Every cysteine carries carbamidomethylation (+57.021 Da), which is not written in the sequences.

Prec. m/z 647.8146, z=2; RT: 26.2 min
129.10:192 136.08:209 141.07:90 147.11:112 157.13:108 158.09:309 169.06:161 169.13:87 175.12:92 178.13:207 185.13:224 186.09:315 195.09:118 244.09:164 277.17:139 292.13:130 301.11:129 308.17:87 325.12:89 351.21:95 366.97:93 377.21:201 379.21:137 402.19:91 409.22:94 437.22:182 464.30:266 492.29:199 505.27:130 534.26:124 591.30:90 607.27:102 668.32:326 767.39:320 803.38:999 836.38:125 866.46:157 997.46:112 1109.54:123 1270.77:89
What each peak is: 129.10 -> y(1)-H2O+ | 136.08 -> Y immonium | 147.11 -> y(1)+ | 158.09 -> a(2)+ | 169.06 -> b(2)-NH3+ | 186.09 -> b(2)+ | 301.11 -> b(3)+ | 377.21 -> y(3)+ | 505.27 -> y(4)+ | 668.32 -> y(5)+ | 767.39 -> y(6)+ | 866.46 -> y(7)+ | 1109.54 -> y(9)+
Match: NADQVVYQTEK
How sure: confident, 99%
Formula: C55H87N15O21
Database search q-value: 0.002
Observed mass: 1293.615 Da
Termini: one end was not made by the enzyme
Residues whose order the peaks leave open: N1-A2, T9-E10

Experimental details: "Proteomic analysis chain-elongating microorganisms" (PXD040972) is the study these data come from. Peptides were generated by digestion with trypsin. Tandem mass spectra were obtained on Q Exactive by means of HCD fragmentation.